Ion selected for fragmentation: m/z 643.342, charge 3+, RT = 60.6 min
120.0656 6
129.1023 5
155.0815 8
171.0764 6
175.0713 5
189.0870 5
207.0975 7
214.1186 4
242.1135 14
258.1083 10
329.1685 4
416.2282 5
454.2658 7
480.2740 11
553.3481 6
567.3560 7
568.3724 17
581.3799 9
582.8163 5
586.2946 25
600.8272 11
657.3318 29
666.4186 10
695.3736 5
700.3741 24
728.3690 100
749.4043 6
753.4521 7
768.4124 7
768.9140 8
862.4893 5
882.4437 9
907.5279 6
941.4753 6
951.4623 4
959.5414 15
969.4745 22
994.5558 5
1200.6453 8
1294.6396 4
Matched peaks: 120.0656 y1, 155.0815 internal-PG, 175.0713 internal-SS, 189.0870 y2-H2O, 207.0975 y2, 242.1135 internal-PGS, 258.1083 internal-DAA, 329.1685 b6++, 454.2658 internal-PLDK, 480.2740 y9++, 586.2946 b5, 600.8272 y12++, 657.3318 b6, 666.4186 internal-PLDKLV, 700.3741 a7, 728.3690 b7, 749.4043 y7, 768.4124 b15++, 768.9140 b15++ iso1, 862.4893 y8, 882.4437 b9, 941.4753 a10, 951.4623 b10-H2O, 959.5414 y9, 969.4745 b10, 1200.6453 y12, 1294.6396 b13
Call: RVSQDAAPGSPLDKLVSST
ID confidence: 99%
Calculated mass: 1927.0011 Da; Matched intensity: 81%; Bonds covered: 11 of 18; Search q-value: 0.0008; Protein: Hydroxymethylglutaryl-CoA synthase, mitochondrial (HMGCS2, P54868); Organism: Homo sapiens; Observed mass: 1927.004 Da; Order taken from the database: R1-D5, P8-G9, K14-L15, V16-S17

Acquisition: The sample originates from Homo sapiens. Conditions of this sample: extract: HLA-I bound peptides (immunoprecipitation). The peptides went into the measurement without being digested by a protease. MS2 spectra: HCD, acquired on Orbitrap Fusion Lumos.